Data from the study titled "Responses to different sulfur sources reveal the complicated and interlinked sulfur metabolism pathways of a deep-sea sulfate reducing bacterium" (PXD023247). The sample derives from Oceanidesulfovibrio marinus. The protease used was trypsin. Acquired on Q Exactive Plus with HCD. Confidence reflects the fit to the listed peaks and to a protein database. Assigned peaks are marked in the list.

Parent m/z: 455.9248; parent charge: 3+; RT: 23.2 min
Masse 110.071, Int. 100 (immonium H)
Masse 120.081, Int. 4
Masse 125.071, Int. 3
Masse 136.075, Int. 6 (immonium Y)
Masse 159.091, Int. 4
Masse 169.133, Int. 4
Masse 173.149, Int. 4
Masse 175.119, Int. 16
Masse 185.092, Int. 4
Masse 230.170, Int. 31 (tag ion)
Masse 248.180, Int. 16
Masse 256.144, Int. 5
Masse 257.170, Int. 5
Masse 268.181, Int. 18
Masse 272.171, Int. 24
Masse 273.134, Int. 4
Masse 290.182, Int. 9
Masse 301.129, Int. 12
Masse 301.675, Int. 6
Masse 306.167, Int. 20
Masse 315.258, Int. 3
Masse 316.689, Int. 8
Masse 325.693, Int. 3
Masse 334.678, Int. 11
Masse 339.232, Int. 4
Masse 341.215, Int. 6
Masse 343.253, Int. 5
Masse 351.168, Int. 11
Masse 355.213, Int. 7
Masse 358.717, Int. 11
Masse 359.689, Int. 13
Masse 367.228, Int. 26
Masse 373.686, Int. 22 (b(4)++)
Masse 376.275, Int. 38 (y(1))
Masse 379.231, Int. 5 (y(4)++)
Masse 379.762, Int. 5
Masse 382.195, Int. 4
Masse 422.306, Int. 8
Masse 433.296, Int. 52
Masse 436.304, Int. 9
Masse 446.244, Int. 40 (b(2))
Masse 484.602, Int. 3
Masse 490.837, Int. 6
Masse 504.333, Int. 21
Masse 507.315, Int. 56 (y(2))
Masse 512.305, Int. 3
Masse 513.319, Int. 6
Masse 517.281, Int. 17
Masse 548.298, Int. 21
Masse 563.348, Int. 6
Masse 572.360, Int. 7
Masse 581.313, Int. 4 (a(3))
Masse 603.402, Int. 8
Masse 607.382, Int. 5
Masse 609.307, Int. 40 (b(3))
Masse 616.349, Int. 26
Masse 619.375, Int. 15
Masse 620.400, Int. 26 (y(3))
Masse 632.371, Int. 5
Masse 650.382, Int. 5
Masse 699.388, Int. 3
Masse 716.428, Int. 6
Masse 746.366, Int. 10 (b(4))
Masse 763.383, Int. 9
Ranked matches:
1) (tmt)-TDYHIMK(tmt) [firm, 99%]
Mods: a TMT 6/10/11-plex tag on the N-terminus and a TMT 6/10/11-plex tag on K7 | Calculated monoisotopic mass: 1364.7528 Da | Share of listed intensity explained: 42% | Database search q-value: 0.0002 | Order not shown by the fragments: T1-D2
Apparently also in the isolation window: (tmt)-ATDVM(ox)VAGK(tmt)/3 at m/z 455.93, with y(2) 433.296, y(3) 504.333, b(3) 517.281, y(4) 603.402, b(4) 616.349, b(5) 763.383